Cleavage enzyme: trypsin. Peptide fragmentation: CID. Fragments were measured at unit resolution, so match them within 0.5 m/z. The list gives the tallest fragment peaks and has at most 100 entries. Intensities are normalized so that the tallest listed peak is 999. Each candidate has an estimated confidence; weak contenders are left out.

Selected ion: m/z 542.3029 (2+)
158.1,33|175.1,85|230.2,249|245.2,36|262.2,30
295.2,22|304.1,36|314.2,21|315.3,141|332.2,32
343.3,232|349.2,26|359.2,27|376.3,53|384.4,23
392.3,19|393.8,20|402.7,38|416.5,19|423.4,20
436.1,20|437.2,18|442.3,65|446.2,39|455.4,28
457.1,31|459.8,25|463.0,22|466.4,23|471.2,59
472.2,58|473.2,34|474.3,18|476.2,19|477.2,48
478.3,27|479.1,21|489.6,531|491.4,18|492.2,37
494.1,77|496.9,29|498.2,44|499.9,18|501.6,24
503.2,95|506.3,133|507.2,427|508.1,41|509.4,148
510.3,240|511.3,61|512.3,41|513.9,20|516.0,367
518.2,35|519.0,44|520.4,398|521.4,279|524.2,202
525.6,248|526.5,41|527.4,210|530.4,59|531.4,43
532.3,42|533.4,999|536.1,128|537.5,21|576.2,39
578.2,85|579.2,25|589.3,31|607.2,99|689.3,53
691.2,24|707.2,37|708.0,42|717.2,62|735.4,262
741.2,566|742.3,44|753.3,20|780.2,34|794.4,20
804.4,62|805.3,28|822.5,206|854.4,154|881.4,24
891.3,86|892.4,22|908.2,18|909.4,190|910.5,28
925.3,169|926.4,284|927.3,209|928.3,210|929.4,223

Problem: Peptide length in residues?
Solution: 7 residues in total.

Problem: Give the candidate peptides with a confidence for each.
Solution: [TMT6plex]-IYTQSSR
Confidence: firm, 99%

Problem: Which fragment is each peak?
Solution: 533.4 -> precursor-18(2+), 741.2 -> y6, 735.4 -> b4, 230.2 -> y4-18(2+), 343.3 -> b1, 822.5 -> b5, 909.4 -> b6, 315.3 -> a1, 506.3 -> b2, 607.2 -> b3, 891.3 -> b6-18, 175.1 -> y1, 578.2 -> y5, 804.4 -> b5-18, 477.2 -> y4, 742.3 -> y6 isotope, 589.3 -> b3-18, 262.2 -> y2, 910.5 -> b6 isotope, 349.2 -> y3